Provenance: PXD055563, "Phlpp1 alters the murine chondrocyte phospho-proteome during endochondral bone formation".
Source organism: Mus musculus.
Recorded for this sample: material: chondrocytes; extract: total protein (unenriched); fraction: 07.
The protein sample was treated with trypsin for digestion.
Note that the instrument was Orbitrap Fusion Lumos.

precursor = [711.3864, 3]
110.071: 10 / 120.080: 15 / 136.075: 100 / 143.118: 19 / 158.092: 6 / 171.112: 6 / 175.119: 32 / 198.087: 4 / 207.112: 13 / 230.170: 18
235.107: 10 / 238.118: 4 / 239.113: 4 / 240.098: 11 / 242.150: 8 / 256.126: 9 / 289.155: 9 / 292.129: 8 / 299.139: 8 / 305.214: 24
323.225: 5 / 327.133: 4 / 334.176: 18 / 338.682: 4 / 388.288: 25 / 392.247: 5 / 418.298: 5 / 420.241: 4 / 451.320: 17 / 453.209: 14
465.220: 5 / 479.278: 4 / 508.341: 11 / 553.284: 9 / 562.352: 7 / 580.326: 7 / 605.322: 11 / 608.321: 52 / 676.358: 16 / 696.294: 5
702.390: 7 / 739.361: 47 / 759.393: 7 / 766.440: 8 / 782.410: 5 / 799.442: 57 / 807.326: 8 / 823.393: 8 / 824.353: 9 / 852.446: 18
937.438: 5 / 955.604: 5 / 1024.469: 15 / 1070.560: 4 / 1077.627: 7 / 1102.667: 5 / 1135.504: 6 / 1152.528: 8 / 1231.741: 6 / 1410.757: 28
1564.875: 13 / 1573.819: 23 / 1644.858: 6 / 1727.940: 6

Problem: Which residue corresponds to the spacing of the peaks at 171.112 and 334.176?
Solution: Observed 163.064, residue mass 163.063, matched to tyrosine (Y).

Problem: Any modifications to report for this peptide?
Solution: Yes; a TMTpro tag on K9.

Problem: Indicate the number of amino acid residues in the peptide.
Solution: Peptide length = 16 residues.

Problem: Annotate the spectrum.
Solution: 175.12 [y1 +R] | 702.39 [y6] | 799.44 [y7 +P] | 1231.74 [y8 +K[TMTpro]] | 1564.88 [y11 +GFE] | 1727.94 [y12 +Y] | 171.11 [b2 +GI] | 334.18 [b3 +Y] | 158.09 [y1-NH3] | 782.41 [y7-NH3] | 143.12 [a2] | 238.12 [int(PSA-H2O)] | 256.13 [int(PSA)] | 292.13 [int(AYG)] | 766.44 [int(GFEK[TMTpro])] | 120.08 [Imm-F] | 136.08 [Imm-Y] | 305.21 [whole tag]

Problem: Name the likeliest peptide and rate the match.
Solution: GIYAYGFEK[TMTpro]PSAIQQR (0.99)

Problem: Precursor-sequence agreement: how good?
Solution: Calc. m/z 711.3868, error -0.6 ppm.